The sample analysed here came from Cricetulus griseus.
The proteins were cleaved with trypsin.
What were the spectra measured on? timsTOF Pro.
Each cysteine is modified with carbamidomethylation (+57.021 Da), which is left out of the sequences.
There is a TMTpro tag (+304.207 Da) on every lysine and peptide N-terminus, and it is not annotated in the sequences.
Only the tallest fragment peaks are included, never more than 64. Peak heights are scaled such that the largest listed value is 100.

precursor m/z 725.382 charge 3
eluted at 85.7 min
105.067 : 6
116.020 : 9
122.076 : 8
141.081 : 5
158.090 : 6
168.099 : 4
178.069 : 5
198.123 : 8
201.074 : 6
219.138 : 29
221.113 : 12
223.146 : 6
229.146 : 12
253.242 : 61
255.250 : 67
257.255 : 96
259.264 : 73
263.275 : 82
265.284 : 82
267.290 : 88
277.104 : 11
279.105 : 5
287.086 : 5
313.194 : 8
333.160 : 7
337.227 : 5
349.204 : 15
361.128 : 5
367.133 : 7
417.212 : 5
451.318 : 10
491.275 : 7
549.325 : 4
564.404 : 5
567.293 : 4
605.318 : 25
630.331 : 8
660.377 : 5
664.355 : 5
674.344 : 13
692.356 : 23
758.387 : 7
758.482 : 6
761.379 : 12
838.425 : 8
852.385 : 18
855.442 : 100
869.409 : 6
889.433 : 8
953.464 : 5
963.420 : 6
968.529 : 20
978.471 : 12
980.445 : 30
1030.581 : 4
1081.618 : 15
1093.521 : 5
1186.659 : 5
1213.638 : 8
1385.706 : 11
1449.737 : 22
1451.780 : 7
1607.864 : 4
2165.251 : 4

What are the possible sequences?
DANSCQIIIPQNQVNR (99%)

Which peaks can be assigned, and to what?
y1-NH3 158.09, b2 491.28, b3 605.32, y5 630.33, a4 664.36, b4-H2O 674.34, b4 692.36, y6 758.39, y7-NH3 838.43, b5 852.39, y7 855.44, b6-NH3 963.42, y8 968.53, b6 980.45, y9 1081.62, b7 1093.52

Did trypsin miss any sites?
Zero missed sites.

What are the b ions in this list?
b2, b3, b4, b5, b6 and b7.

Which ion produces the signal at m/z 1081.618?
That's y9 at m/z 1081.618, in other words the last 9 residues (IIPQNQVNR), charge 1+.

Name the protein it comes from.
Rab GDP dissociation inhibitor (Gdi1, A0A8C2MQH3), residues 313 to 328; number of other genes with the same peptide: 4.